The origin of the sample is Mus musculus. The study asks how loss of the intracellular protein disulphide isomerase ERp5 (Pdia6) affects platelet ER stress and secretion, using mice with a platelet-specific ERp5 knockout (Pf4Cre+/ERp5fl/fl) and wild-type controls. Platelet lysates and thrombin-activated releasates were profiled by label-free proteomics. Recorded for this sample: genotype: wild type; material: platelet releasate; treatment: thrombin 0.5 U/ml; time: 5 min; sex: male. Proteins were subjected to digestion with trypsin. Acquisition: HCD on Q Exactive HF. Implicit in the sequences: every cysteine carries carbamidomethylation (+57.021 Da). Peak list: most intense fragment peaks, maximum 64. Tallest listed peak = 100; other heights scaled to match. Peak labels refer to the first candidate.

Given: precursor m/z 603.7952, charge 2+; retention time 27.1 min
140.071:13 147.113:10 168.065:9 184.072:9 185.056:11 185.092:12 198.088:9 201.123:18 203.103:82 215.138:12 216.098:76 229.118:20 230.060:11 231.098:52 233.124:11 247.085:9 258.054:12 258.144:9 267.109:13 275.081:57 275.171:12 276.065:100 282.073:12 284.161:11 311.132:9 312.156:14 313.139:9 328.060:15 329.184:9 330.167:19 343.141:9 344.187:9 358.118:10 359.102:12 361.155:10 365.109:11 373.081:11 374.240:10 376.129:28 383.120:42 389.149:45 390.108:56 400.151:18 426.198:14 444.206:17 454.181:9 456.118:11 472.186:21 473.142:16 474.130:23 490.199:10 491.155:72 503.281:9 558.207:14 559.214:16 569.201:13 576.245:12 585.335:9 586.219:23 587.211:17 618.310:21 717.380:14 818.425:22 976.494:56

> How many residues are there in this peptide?
A total of 11 residues.

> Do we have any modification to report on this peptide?
No modifications to list.

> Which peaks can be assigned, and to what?
y1 at 147.113, a2 at 203.103, b2 at 231.098, y2-NH3 at 258.144, y2 at 275.171, y3 at 374.240, y4 at 503.281, y5 at 618.310, y6 at 717.380, y7 at 818.425, y9 at 976.494

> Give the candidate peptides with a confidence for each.
TEGTTVDEVQK, probability 0.99